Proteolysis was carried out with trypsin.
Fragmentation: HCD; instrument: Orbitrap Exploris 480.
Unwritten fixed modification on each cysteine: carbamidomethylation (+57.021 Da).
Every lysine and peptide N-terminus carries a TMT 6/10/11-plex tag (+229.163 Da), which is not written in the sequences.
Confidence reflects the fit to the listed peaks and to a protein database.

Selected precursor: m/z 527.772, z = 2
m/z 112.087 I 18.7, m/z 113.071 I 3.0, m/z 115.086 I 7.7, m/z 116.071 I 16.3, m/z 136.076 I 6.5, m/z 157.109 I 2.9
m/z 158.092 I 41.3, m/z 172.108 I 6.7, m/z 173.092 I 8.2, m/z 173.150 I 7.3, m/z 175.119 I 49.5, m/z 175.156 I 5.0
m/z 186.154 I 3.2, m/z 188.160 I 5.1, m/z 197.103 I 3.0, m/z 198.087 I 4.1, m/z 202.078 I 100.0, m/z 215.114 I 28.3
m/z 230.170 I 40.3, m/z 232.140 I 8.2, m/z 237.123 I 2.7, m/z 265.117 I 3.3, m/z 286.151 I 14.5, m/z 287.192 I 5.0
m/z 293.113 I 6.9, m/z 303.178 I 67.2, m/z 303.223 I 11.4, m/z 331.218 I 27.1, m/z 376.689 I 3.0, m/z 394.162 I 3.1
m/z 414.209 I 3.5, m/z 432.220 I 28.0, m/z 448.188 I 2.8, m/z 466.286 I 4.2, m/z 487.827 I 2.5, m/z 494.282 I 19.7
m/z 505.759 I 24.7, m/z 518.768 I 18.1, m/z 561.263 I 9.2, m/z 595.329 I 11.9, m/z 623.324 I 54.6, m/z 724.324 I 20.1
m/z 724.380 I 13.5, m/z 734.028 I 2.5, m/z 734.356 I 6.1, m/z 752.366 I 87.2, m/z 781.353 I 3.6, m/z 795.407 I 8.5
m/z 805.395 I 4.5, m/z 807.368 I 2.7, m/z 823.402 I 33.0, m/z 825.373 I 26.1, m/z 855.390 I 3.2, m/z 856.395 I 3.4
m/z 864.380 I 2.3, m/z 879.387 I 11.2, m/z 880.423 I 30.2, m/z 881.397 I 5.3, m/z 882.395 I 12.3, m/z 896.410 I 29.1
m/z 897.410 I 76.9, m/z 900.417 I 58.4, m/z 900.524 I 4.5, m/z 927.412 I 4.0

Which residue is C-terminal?
Residue: arginine (R).

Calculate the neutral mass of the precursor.
1053.529 Da, from (m/z − 1.00728) × 2.

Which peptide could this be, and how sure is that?
TYQ(deam)EAGR
Match confidence: 99%

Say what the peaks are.
175.119 is y1 +R; 232.140 is y2 +G; 303.178 is y3 +A; 432.220 is y4 +E; 561.263 is y5 +Q(deam); 724.324 is y6 +Y; 331.218 is b1 +T; 494.282 is b2 +Y; 623.324 is b3 +Q(deam); 752.366 is b4 +E; 823.402 is b5 +A; 880.423 is b6 +G; 157.109 is y1-18; 158.092 is y1-17; 215.114 is y2-17; 286.151 is y3-17; 414.209 is y4-18; 734.356 is b4-18; 805.395 is b5-18; 303.223 is a1; 466.286 is a2; 595.329 is a3; 795.407 is a5; 518.768 is precursor-18^2; 265.117 is YQ(deam)-28 internal; 293.113 is YQ(deam) internal; 112.087 is imm R-17; 136.076 is imm Y; 230.170 is cleaved tag